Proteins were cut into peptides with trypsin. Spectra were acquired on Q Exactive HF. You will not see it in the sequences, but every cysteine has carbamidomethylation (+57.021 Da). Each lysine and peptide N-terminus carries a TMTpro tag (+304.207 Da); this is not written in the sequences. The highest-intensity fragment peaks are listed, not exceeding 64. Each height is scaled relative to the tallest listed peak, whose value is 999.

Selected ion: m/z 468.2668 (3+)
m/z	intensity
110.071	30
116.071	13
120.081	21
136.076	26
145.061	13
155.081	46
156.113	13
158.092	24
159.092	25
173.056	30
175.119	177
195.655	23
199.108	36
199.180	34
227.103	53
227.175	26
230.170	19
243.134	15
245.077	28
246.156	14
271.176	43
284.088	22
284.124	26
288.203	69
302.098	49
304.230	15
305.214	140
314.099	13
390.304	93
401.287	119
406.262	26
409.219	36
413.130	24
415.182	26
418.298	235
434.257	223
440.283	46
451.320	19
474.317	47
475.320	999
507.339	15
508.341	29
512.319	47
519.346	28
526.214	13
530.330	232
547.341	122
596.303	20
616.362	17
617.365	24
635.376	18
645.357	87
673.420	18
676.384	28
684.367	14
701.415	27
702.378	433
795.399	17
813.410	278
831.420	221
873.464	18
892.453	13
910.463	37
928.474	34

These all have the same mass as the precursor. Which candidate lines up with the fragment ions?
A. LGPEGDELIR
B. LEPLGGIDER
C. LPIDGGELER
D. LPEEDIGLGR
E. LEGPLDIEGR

The peptide is LGPEGDELIR (A). How many b and y ions does each candidate match? 12 for A, 3 for B, 2 for C, 2 for D and 5 for E.

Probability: 99%
Identified fragments:
* 145.06 = internal-GD-CO
* 155.08 = internal-GP
* 158.09 = y1-NH3
* 173.06 = internal-GD
* 175.12 = y1
* 199.11 = internal-PE-CO
* 199.18 = internal-LI-CO
* 227.10 = internal-PE
* 227.18 = internal-LI
* 243.13 = internal-EL
* 245.08 = internal-DE
* 271.18 = y2-NH3
* 284.09 = internal-EGD-H2O
* 284.12 = internal-GPE
* 288.20 = y2
* 302.10 = internal-EGD
* 305.21 = tag ion
* 390.30 = a1
* 401.29 = y3
* 415.18 = internal-GDEL
* 418.30 = b1
* 475.32 = b2
* 512.32 = y4-H2O
* 530.33 = y4
* 645.36 = y5
* 673.42 = a4
* 684.37 = y6-H2O
* 701.42 = b4
* 702.38 = y6
* 813.41 = y7-H2O
* 831.42 = y7
* 873.46 = b6
* 910.46 = y8-H2O
* 928.47 = y8